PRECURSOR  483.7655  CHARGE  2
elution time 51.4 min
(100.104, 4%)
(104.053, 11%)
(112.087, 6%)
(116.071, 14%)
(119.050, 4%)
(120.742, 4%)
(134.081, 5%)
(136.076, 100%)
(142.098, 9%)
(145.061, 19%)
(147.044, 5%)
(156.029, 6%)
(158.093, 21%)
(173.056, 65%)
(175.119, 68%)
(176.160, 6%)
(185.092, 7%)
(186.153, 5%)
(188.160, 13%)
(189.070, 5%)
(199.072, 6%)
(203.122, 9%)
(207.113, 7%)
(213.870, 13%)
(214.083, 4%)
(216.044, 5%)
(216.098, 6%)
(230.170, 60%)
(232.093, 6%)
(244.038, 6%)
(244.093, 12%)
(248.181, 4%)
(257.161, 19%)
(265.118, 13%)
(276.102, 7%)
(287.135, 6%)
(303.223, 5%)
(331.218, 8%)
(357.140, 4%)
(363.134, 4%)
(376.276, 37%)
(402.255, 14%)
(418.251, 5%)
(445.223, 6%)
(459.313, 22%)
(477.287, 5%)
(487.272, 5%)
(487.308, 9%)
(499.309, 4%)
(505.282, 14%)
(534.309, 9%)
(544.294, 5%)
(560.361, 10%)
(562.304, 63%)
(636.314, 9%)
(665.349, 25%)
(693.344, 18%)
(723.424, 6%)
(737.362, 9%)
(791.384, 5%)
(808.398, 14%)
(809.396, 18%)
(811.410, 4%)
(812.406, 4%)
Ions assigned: 104.05: immonium M | 112.09: immonium R-NH3 | 158.09: y1-NH3 | 175.12: y1 | 214.08: internal SSG-H2O | 230.17: cleaved tag | 232.09: internal SSG | 257.16: y2-NH3 | 276.10: internal SGM | 303.22: a1 | 331.22: b1 | 363.13: internal SSGM | 418.25: b2 | 445.22: y4-NH3 | 477.29: a3 | 487.27: b3-H2O | 505.28: b3 | 534.31: a4 | 544.29: b4-H2O | 562.30: b4 | 636.31: y6 | 665.35: a5 | 693.34: b5
Rank 1: [TMT6plex]-TSSGMVR - 0.99
Modifications: a TMT 6/10/11-plex tag on the N-terminus | Theoretical neutral mass: 965.5167 Da | Error: -0.3 ppm | Share of listed intensity explained: 43% | Bond coverage: 6 of 6 | Order not fixed by the main ion series: none

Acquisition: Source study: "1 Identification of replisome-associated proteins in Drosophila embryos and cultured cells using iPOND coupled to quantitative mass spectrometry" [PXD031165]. The origin of the sample is Drosophila melanogaster. Experimental condition: material: whole embryos; time: 3-5 h after egg laying (post-MZT); extract: iPOND streptavidin pull-down of EdU-labelled nascent chromatin; multiplexed conditions: EdU pulse and thymidine chase replicates. Protease: trypsin. Method used for fragmentation: HCD.